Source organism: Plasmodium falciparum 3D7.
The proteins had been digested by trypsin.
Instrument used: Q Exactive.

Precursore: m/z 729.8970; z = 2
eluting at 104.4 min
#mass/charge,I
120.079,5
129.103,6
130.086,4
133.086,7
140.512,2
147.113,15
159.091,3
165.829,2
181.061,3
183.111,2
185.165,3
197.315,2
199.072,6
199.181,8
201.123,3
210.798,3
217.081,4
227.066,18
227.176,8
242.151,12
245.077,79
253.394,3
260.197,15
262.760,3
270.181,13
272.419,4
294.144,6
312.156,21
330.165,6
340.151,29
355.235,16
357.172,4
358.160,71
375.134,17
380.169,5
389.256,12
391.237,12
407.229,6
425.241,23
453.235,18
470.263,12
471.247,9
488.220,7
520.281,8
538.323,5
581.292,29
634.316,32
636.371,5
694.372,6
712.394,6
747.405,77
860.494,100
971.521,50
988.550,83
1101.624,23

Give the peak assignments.
129.10 -> y1-H2O, 130.09 -> y1-NH3, 147.11 -> y1, 199.18 -> int. LL-CO, 217.08 -> a2, 227.07 -> b2-H2O, 227.18 -> int. LL, 242.15 -> int. LQ, 245.08 -> b2, 260.20 -> y2, 330.17 -> a3, 340.15 -> b3-H2O, 355.24 -> int. LLQ, 358.16 -> b3, 375.13 -> int. NEM, 391.24 -> y3, 453.24 -> b4-H2O, 470.26 -> int. DLLQ, 471.25 -> b4, 488.22 -> int. LNEM, 520.28 -> y4, 581.29 -> b5-H2O, 634.32 -> y5, 694.37 -> b6-H2O, 712.39 -> b6, 747.41 -> y6, 860.49 -> y7, 971.52 -> y8-NH3, 988.55 -> y8, 1101.62 -> y9

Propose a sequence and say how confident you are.
* EDLLQLLNEMLK, firm, 99%

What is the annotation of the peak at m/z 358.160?
m/z 358.160 represents b3, namely the first 3 residues (EDL), charge 1+.

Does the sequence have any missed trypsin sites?
The peptide contains none.

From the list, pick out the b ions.
b2, b3, b4 and b6.